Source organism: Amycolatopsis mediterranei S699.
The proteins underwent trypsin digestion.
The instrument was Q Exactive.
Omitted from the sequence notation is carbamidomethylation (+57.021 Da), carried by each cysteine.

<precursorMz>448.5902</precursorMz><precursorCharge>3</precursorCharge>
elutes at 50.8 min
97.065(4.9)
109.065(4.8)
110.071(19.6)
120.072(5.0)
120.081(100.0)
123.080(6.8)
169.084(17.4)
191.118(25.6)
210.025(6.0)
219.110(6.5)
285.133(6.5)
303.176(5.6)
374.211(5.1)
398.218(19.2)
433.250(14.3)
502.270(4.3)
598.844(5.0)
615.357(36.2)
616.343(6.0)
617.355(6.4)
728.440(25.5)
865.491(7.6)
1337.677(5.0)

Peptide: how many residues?
12 residues.

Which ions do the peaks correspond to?
ion	m/z
y3	303.176
y4	374.211
y5	502.270
y6	615.357
y7	728.440
y8	865.491
y8^2	433.250
y11^2	598.844
b2	219.110
a2	191.118
int(FH)	285.133
int(LFH)	398.218
imm. H	110.071
imm. F	120.081

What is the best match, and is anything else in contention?
* FALFHILQAGAR (very high)

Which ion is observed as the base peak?
Peak at m/z 120.081, assigned imm. F: the immonium ion of phenylalanine.